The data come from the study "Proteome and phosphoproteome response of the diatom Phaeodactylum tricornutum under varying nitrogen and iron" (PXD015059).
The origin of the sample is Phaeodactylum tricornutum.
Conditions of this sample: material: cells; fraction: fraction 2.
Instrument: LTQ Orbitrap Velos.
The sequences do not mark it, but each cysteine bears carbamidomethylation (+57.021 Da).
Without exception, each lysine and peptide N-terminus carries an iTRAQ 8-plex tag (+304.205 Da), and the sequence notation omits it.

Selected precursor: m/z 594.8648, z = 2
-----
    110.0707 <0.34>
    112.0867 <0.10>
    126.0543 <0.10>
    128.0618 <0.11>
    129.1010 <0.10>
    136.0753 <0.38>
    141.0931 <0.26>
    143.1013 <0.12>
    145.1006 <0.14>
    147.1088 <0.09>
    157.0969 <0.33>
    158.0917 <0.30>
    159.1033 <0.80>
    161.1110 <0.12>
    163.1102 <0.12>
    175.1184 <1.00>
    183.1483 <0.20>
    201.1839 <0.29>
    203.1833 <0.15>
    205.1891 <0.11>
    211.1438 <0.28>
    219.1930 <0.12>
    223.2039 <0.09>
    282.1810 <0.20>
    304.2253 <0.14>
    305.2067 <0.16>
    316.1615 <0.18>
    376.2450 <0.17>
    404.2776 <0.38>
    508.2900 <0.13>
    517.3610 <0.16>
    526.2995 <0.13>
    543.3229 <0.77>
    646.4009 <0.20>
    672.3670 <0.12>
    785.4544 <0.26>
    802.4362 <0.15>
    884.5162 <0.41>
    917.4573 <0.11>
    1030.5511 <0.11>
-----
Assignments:
| m/z | ion |
|---|---|
| 112.09 | immonium R-NH3 |
| 158.09 | y1-NH3+ |
| 175.12 | y1+ |
| 282.18 | internal PLA |
| 305.21 | whole tag |
| 316.16 | y3-NH3+ |
| 404.28 | b1+ |
| 517.36 | b2+ |
| 526.30 | y5-NH3+ |
| 543.32 | y5+ |
| 646.40 | b3+ |
| 672.37 | y6+ |
| 785.45 | y7+ |
First choice: VIEPLASR
Estimated confidence: 0.99
Formula: C46[13C]7H93N14[15N]O15
Calculated monoisotopic mass: 1187.7181 Da
Precursor mass error: -2.5 ppm
Bonds covered: 4 of 7